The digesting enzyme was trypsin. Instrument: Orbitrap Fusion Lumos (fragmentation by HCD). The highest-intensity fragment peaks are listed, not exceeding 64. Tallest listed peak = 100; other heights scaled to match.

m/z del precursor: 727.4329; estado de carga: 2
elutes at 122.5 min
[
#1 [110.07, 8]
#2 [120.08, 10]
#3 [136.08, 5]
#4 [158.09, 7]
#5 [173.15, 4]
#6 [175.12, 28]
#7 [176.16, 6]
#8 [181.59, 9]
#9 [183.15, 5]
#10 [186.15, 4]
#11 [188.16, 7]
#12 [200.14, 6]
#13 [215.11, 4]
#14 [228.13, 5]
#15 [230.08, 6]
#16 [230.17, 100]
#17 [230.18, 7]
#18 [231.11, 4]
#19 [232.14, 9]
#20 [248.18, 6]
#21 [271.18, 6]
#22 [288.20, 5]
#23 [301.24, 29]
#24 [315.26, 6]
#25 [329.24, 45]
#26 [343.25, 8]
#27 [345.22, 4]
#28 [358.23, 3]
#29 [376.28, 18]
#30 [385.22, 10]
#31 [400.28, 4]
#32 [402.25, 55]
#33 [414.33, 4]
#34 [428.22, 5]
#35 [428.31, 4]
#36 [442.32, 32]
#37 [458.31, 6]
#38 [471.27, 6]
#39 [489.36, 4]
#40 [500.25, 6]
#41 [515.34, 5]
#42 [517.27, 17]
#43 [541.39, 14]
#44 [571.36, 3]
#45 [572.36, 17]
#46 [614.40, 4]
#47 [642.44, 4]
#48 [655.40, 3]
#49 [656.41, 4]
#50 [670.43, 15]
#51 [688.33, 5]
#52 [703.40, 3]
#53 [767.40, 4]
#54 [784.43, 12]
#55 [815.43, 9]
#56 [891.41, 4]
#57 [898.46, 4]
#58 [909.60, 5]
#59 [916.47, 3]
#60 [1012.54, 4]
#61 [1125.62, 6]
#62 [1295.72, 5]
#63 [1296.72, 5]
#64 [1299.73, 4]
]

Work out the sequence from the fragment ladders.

The precursor's neutral mass is 1452.851 Da, given m/z 727.4329 and charge 2+.

The y ladder begins at 19.018 (water plus a proton) and is read from the C-terminus:
y1 175.12: +156.10 = R
y2 288.20: +113.08 = L/I
y3 402.25: +114.05 = N
y4 517.27: +115.02 = tentatively D
y? 784.43: +267.16 = a gap that this step does not resolve
y? 1012.54: +228.11 = a gap that fits D + L/I, or E + V, or M + P (order open)
y? 1125.62: +113.08 = L/I
What remains between the final y ion and the whole peptide (MH+)? 328.24 = V with the terminal +229.16

The b ions, taken from the N-terminus, build up from a proton (1.007):
b1 329.24: +328.23 = V with the terminal +229.16
b2 442.32: +113.08 = L/I
b3 541.39: +99.07 = V
b4 670.43: +129.04 = E

What the steps support is [+229.1629]-VLVE(267.16 Da)(115.02 Da)NLR; they leave the rest open. Leu and Ile weigh the same, so both are written L.

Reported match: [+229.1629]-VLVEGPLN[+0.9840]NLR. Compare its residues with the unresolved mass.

The gap of 267.16 is GPL, calculated 267.158.
The gap of 115.02 is N[+0.9840], calculated 115.027.
The peptide's calculated mass is 1452.850 Da.

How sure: 0.99
Assignments: y1-NH3+ (158.09) | y1+ (175.12) | int(NL-CO) (200.14) | int(NL) (228.13) | int(N[+0.9840]N) (230.08) | whole tag (230.17) | y2-NH3+ (271.18) | y2+ (288.20) | a1+ (301.24) | b1+ (329.24) | y3-NH3+ (385.22) | y3+ (402.25) | a2+ (414.33) | b2+ (442.32) | y4-NH3+ (500.25) | y4+ (517.27) | b3+ (541.39) | a4+ (642.44) | b4+ (670.43) | y7-NH3+ (767.40) | y7+ (784.43) | y9+ (1012.54) | y10+ (1125.62)